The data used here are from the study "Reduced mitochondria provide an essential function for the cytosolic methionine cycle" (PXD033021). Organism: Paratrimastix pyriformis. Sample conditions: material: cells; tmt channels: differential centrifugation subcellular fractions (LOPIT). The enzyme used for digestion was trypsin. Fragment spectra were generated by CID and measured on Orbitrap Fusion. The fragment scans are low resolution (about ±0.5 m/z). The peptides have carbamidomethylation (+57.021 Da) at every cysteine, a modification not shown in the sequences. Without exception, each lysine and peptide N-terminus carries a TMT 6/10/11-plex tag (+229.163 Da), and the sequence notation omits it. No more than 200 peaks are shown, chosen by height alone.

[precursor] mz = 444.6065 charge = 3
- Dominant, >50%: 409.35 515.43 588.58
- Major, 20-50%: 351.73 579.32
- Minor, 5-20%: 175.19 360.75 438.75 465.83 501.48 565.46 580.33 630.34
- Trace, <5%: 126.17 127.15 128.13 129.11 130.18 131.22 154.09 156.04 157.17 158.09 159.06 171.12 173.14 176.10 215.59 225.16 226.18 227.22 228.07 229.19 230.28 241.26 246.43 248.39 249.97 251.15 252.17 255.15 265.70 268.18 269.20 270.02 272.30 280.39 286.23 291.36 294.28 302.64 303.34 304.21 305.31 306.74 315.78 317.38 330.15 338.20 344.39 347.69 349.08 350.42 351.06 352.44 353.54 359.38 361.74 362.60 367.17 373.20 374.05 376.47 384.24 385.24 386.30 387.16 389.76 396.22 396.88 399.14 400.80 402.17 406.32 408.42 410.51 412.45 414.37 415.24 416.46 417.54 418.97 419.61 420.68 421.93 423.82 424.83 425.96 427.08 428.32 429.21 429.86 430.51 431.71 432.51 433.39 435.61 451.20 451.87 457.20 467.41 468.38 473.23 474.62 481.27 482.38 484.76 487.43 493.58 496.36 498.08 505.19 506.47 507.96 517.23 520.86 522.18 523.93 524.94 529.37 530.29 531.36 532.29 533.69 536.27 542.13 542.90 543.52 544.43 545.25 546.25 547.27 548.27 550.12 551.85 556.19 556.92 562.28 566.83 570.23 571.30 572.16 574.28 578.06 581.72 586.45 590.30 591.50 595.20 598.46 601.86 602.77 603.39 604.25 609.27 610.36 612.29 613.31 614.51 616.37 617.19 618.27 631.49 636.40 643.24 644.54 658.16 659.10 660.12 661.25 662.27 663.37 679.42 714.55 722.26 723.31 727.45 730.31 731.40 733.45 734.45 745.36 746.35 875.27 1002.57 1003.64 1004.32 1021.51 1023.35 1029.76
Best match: KDDLVQR
Est. probability: 99%
Runners-up: -
Precursor error: +0.2 ppm | Share of listed intensity explained: 48% | Bond coverage: 6 of 6 | Precursor neutral mass: 1330.798 Da | Order not fixed by the main ion series: none
Fragment ions: y1-NH3 (158.09), y1 (175.19), y2-NH3 (286.23), b1(2+) (294.28), y2 (303.34), y5(2+) (315.78), b2(2+) (351.73), y3 (402.17), b3(2+) (409.35), prec-H2O(3+) (438.75), b4(2+) (465.83), y4 or b5(2+) (515.43), b6(2+) (579.32), y5 (630.34), y5 isotope (631.49)